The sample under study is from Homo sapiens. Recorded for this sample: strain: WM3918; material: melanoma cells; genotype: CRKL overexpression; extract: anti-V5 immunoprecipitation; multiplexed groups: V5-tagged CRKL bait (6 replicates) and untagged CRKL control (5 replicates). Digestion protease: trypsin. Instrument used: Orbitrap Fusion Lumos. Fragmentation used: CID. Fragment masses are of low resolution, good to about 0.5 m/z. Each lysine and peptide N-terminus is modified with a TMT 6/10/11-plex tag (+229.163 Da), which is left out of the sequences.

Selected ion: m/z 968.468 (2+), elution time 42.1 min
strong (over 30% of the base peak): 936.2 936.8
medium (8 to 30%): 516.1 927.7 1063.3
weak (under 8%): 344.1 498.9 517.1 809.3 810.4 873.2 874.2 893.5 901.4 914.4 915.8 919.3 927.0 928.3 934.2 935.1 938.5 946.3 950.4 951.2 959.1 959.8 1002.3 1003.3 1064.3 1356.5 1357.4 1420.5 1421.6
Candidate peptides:
- NGDTSTEEPM(+15.99)LNVQR 90%
Modified residues: oxidation on M10; Elemental formula: C75[13C]4H131N22[15N]O31S; Theoretical neutral mass: 1934.9207 Da; Intensity explained: 12%; Cleavages seen: 2 of 14; Taxon: Homo sapiens; Order taken from the database: N1-E7, P9-R15
Marked peaks:
873.2,y7
934.2,b7
1063.3,b8
516.1,b3 or y4
874.2,y7 isotope
935.1,b7 isotope
1064.3,b8 isotope